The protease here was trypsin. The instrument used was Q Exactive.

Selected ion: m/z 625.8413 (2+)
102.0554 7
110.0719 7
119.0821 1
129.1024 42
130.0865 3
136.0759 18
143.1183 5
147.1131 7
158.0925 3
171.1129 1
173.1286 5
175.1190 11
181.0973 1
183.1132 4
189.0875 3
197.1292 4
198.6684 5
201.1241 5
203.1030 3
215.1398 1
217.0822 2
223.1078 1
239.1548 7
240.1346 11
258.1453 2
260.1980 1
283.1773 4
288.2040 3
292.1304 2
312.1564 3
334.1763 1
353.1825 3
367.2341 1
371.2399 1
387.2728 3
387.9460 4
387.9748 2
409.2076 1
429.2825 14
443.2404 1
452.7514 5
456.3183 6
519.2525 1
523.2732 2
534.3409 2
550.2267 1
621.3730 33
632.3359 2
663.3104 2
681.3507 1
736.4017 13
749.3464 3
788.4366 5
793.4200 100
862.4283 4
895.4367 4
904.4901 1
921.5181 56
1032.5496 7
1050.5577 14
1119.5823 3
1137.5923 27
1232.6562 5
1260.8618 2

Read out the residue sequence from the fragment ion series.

The uncharged mass of the precursor at m/z 625.8413 (2+) is 1249.668 Da.

y ions: C-terminus first, starting mass water plus a proton (19.018):
y1 175.1190: +156.1012 = R
y2 288.2040: +113.0850 = L/I
y3 387.2728: +99.0688 = V
y4 534.3409: +147.0681 = F
y5 621.3730: +87.0321 = S
y6 736.4017: +115.0287 = D
y7 793.4200: +57.0183 = G
y8 921.5181: +128.0981 = K
y9 1050.5577: +129.0396 = E
y10 1137.5923: +87.0346 = S
Taking the last y ion from MH+ leaves 113.08 = L/I

So the match is LSEKGDSFVLR, and its mass works out to 1249.667 Da. Caveat: nothing in these steps tells L from I.

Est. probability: 0.99
Matched peaks: 175.1190 is y1, 288.2040 is y2, 387.2728 is y3, 534.3409 is y4, 621.3730 is y5, 736.4017 is y6, 793.4200 is y7, 921.5181 is y8, 1050.5577 is y9, 1137.5923 is y10, 201.1241 is b2, 258.1453 is b5^2+, 158.0925 is y1-NH3, 904.4901 is y8-NH3, 452.7514 is y8-NH3^2+, 1032.5496 is y9-H2O, 1119.5823 is y10-H2O, 183.1132 is b2-H2O, 312.1564 is b3-H2O, 173.1286 is a2, 189.0875 is int SE-CO, 217.0822 is int SE, 334.1763 is int SFV, 102.0554 is imm(E)